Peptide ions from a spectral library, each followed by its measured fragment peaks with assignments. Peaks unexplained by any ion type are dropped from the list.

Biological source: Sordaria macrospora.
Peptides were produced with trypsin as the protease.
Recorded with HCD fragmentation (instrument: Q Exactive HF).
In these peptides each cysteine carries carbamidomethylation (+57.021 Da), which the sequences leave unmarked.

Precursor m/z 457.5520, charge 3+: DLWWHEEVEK
201.124   100 a2+
159.092   58 imm. W
130.066   18 y2-NH3++
770.370   16 y6+
147.113   16 y1+
129.102   16 y1-H2O+
130.087   16 y1-NH3+
110.072   12 imm. H
633.309   12 y5+
495.223   9 HEEV internal
258.146   9 y2-H2O+
396.153   7 HEE internal
324.148   7 WH internal
267.110   7 HE internal
229.118   7 b2+
276.155   6 y2+
378.140   5 HEE-H2O internal
504.267   5 y4+
102.055   5 imm. E
375.223   5 y3+
510.222   5 WWH internal
956.439   4 y7+
385.688   2 y6++
470.213   2 y7-NH3++
486.258   2 y4-H2O+
453.188   2 WHE internal
996.439   2 b7+
Probability: 99%

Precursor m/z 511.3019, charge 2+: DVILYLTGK
187.108   100 a2+
86.097   55 imm. L/I
215.103   35 b2+
305.183   34 y3+
581.331   28 y5+
694.413   20 y6+
418.267   16 y4+
204.135   14 y2+
199.181   12 IL-CO internal
807.500   12 y7+
277.155   12 LY internal
72.082   11 imm. V
390.239   10 ILY internal
328.186   9 b3+
227.176   9 IL internal
249.160   9 LY-CO internal
136.076   8 imm. Y
129.103   6 y1-H2O+
84.082   5 imm. K-NH3
147.113   4 y1+
186.124   3 y2-H2O+
287.171   3 y3-H2O+
215.140   2 LT internal
400.255   2 y4-H2O+
88.041   2 a1+
491.284   1 LYLT internal
563.319   1 y5-H2O+
130.087   1 y1-NH3+
378.204   1 YLT internal
Probability: 99%

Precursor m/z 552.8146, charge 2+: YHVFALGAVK
301.130   100 b2+
110.072   40 imm. H
273.135   32 a2+
804.501   31 y8+
400.198   29 b3+
705.431   25 y7+
86.097   25 imm. L/I
147.113   22 y1+
129.103   22 y1-H2O+
130.087   21 y1-NH3+
84.082   19 imm. K-NH3
246.181   18 y2+
136.076   16 imm. Y
209.139   16 HV-CO internal
487.324   13 y5+
558.359   12 y6+
237.135   6 HV internal
374.238   6 y4+
313.189   5 ALGA internal
318.181   5 VFA internal
317.218   4 y3+
788.405   4 b7+
Probability: 99%

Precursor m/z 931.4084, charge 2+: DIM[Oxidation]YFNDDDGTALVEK
376.156   100 b3+
201.123   68 a2+
229.118   43 b2+
1323.595   38 y12+
1176.531   33 y11+
283.111   32 M[Oxidation]Y-CO internal
375.224   28 y3+
258.145   26 y2-H2O+
1486.650   24 y13+
311.107   24 M[Oxidation]Y internal
1062.495   15 y10+
488.309   12 y4+
276.155   12 y2+
717.410   12 y7+
559.345   11 y5+
136.076   10 imm. Y
129.103   10 y1-H2O+
947.472   9 y9+
358.145   7 b3-H2O+
312.157   7 b3-CH4SO+
147.115   7 y1+
Probability: 90%

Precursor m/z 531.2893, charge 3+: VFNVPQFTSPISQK
120.081   100 imm. F
226.119   40 PQ internal
361.187   35 b3+
572.344   35 y5+
362.205   34 y3+
219.150   30 a2+
129.103   23 y1-H2O+
659.372   21 y6+
247.144   20 b2+
460.256   17 b4+
760.422   16 y7+
262.118   15 FN internal
432.261   14 a4+
907.487   12 y8+
183.150   12 PI-CO internal
147.113   11 y1+
201.124   11 IS internal
373.185   5 PQF internal
475.287   4 y4+
275.174   4 y2+
258.145   4 y2-NH3+
198.125   4 PQ-CO internal
130.087   3 y1-NH3+
157.098   3 SP-CO internal
216.098   3 SQ internal
1132.584   3 y10+
280.167   3 SPI-H2O internal
211.144   3 PI internal
185.092   2 SP internal
889.479   2 y8-H2O+
298.177   2 SPI internal
Probability: 99%